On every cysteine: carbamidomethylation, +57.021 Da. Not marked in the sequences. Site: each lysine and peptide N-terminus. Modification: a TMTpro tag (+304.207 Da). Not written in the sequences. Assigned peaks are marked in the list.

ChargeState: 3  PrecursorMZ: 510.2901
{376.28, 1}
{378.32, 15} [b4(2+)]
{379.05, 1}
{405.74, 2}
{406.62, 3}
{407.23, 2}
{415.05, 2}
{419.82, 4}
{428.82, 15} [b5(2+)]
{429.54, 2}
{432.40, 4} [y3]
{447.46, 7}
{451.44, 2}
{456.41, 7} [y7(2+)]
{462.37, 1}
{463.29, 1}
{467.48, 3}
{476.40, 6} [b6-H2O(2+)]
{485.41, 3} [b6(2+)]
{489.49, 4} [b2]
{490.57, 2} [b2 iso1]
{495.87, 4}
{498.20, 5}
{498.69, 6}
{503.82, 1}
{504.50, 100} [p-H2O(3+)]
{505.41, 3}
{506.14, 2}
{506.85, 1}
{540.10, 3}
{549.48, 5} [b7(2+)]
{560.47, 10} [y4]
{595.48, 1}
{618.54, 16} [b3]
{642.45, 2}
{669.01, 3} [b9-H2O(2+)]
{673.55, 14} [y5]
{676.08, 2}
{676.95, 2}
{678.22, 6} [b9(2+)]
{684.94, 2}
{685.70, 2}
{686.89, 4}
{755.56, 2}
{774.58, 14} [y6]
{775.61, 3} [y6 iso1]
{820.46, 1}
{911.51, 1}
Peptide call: AIEHTLQWAR (confidence 99%)
Theoretical neutral mass: 1527.8483 Da
Share of listed intensity explained: 75%
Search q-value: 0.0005
Observed mass: 1527.848 Da
Termini: one end was not made by the enzyme

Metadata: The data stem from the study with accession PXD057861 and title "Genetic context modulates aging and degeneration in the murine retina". The sample is from Mus musculus. Proteomics part of a multi-omics study of retinal aging across nine genetically diverse mouse strains (C57BL/6J, 129S1/SvImJ, NZO/HlLtJ, WSB/EiJ, CAST/EiJ, PWK/PhJ, NOD/ShiLtJ, A/J, BALB/cJ) at 4, 12 and 18+ months in both sexes. Retinal samples were randomized into TMTpro 16-plex multiplexes with a pooled carrier channel, so each run mixes strains and ages. The sample: material: retina; mixed conditions: nine mouse strains at 4, 12 and 18 months, both sexes, plus pooled carrier channel. Digestion of the proteins employed trypsin. Instrument and fragmentation method: Orbitrap Eclipse, CID. The fragment scans are low resolution (about ±0.5 m/z).